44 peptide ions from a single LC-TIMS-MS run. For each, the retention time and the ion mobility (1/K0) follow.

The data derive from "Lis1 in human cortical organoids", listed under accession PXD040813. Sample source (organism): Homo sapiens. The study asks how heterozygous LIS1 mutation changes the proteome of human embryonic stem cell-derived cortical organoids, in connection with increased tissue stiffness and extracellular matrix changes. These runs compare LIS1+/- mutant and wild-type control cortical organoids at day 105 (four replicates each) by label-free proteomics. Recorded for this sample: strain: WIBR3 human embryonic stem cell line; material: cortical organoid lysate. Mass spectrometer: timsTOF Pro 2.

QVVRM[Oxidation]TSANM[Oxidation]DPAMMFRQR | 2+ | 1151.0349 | 44.8 min | 1.163
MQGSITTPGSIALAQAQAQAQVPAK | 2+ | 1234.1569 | 56.9 min | 1.252
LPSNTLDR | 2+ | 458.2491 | 15.4 min | 0.753
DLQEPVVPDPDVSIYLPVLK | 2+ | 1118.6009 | 92.3 min | 1.186
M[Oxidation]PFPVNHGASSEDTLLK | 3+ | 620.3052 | 39.0 min | 0.832
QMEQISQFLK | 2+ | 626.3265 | 52.1 min | 0.920
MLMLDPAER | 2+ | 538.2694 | 45.1 min | 0.845
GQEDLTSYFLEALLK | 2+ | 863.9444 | 101.6 min | 1.042
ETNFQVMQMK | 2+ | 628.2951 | 39.4 min | 0.901
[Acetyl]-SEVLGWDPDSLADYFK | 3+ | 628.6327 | 60.1 min | 0.866
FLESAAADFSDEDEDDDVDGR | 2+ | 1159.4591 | 53.8 min | 1.159
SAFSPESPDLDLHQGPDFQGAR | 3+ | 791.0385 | 53.2 min | 0.891
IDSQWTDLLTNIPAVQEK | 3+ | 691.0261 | 79.8 min | 0.872
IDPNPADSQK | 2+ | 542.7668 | 13.0 min | 0.823
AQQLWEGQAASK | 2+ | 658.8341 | 23.7 min | 0.921
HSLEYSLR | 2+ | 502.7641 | 19.0 min | 0.844
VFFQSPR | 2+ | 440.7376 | 29.2 min | 0.792
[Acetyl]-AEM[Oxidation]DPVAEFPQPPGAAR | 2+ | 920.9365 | 59.7 min | 1.076
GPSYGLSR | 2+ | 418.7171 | 13.9 min | 0.749
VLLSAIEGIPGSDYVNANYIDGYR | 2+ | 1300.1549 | 80.1 min | 1.254
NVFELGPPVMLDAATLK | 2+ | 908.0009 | 82.3 min | 1.071
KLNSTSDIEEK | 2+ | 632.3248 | 8.1 min | 0.921
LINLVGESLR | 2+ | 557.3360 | 52.6 min | 0.862
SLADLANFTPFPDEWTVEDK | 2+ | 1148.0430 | 90.3 min | 1.201
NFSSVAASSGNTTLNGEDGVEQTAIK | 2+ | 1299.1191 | 48.2 min | 1.240
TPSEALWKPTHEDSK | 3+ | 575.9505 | 20.5 min | 0.833
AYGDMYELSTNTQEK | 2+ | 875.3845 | 39.7 min | 1.038
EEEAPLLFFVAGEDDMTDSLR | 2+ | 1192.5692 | 95.5 min | 1.219
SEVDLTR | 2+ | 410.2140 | 13.5 min | 0.739
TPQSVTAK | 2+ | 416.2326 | 3.9 min | 0.733
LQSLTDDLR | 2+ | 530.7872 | 36.0 min | 0.855
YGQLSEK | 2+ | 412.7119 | 7.6 min | 0.733
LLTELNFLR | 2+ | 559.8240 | 65.3 min | 0.849
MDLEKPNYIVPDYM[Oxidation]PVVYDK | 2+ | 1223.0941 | 60.7 min | 1.235
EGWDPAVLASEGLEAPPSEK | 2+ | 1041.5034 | 66.3 min | 1.126
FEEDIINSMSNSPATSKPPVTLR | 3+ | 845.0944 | 57.9 min | 0.925
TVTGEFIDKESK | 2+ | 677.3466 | 21.2 min | 0.947
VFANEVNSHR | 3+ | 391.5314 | 10.2 min | 0.679
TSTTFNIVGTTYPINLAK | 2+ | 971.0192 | 67.4 min | 1.101
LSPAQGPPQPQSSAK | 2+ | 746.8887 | 17.8 min | 0.954
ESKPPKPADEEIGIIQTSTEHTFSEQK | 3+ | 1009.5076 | 47.8 min | 1.029
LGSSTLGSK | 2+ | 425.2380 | 8.9 min | 0.743
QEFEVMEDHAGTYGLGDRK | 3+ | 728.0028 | 40.7 min | 0.937
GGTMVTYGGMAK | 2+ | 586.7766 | 25.9 min | 0.859